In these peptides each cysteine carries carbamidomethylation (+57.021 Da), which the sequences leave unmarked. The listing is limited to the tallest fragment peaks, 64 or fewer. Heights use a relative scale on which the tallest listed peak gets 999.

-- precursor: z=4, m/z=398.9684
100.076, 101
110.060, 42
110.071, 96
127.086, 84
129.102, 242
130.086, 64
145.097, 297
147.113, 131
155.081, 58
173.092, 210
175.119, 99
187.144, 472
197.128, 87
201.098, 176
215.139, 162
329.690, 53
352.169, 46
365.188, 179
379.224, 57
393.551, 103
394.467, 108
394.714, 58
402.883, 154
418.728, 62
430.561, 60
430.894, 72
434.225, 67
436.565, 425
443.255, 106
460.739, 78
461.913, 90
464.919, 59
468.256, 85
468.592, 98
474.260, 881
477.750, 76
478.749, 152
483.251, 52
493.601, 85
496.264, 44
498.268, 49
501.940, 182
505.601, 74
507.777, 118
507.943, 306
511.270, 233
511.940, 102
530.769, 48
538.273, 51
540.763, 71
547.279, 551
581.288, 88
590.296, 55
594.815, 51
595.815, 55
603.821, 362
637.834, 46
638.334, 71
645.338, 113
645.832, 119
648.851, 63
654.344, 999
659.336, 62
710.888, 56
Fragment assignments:
* 147.113 = y1
* 434.225 = y4
* 478.749 = y8(2+)
* 547.279 = y9(2+)
* 365.188 = y9(3+)
* 603.821 = y10(2+)
* 402.883 = y10(3+)
* 654.344 = y11(2+)
* 436.565 = y11(3+)
* 710.888 = y12(2+)
* 474.260 = y12(3+)
* 507.943 = y13(3+)
* 173.092 = b2
* 129.102 = y1-18
* 130.086 = y1-17
* 538.273 = y9-18(2+)
* 594.815 = y10-18(2+)
* 645.338 = y11-18(2+)
* 645.832 = y11-17(2+)
* 155.081 = b2-18
* 145.097 = a2
* 394.467 = p-18(4+)
* 394.714 = p-17(4+)
* 187.144 = TL-28 internal
* 197.128 = TL-18 internal
* 215.139 = TL internal
* 496.264 = RTHT internal
* 110.071 = immonium H
What it could be:
1. ATLTIHQRTHTGEK [99%]
Theoretical neutral mass: 1591.8431 Da
Precursor error: +0.9 ppm
Share of listed intensity explained: 68%

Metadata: Sample conditions: run type: standard. Fragmentation type: HCD. The peptides are synthetic standards.